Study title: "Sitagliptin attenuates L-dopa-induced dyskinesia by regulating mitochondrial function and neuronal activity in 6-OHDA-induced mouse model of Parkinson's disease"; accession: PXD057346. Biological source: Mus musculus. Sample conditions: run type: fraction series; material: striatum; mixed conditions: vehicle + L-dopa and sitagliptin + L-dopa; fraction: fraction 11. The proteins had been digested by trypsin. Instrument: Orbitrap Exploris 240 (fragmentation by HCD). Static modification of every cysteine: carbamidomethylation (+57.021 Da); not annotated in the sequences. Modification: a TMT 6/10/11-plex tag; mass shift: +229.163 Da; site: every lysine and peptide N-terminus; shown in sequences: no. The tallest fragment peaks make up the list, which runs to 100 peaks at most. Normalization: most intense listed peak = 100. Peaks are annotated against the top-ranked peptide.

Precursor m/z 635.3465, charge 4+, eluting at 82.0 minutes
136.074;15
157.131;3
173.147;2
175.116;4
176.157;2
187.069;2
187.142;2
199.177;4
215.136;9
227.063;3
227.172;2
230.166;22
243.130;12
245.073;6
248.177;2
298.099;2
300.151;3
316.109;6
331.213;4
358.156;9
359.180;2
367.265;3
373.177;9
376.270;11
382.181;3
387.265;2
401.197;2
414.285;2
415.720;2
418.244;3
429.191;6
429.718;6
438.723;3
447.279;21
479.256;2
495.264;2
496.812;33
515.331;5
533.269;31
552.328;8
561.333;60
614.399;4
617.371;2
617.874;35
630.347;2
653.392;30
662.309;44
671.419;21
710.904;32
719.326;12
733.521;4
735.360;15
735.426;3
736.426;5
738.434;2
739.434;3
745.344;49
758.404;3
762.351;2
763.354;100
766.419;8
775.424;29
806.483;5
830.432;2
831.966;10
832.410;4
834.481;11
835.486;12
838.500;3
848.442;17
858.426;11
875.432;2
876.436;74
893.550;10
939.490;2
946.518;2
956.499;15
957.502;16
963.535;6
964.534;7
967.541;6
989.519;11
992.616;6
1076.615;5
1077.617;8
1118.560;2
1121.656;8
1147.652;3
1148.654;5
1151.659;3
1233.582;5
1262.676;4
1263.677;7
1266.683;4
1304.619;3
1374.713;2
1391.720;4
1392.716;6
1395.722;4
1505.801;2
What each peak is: y1 = 376.270, y2 = 733.521, y2(2+) = 367.265, y3 = 893.550, y3(2+) = 447.279, y4 = 992.616, y4(2+) = 496.812, y5 = 1121.656, y5(2+) = 561.333, y6(2+) = 617.874, y7(2+) = 653.392, y8(2+) = 710.904, y9(2+) = 775.424, y10(2+) = 831.966, b1 = 331.213, b2 = 418.244, b3 = 533.269, b4 = 662.309, b5 = 763.354, b6 = 876.436, b7 = 989.519, b8 = 1118.560, b9 = 1233.582, b10 = 1304.619, y5-H2O(2+) = 552.328, y9-H2O(2+) = 766.419, b5-H2O = 745.344, b6-H2O = 858.426, a5 = 735.360, a6 = 848.442, internal DA = 187.069, internal TL-CO = 187.142, internal LL-CO = 199.177, internal TL = 215.136, internal DE-H2O = 227.063, internal LL = 227.172, internal LE = 243.130, internal DE = 245.073, internal EDA-H2O = 298.099, internal DAI = 300.151, internal EDA = 316.109, internal LED = 358.156, internal LEDA = 429.191, intact tag = 230.166
Top hit: TSDETLLEDAIEVCKK, secure
PTMs: only the fixed ones; Molecular formula: C101[13C]12H191N22[15N]3O37S; Monoisotopic mass: 2537.3867 Da; Mass error: -11.7 ppm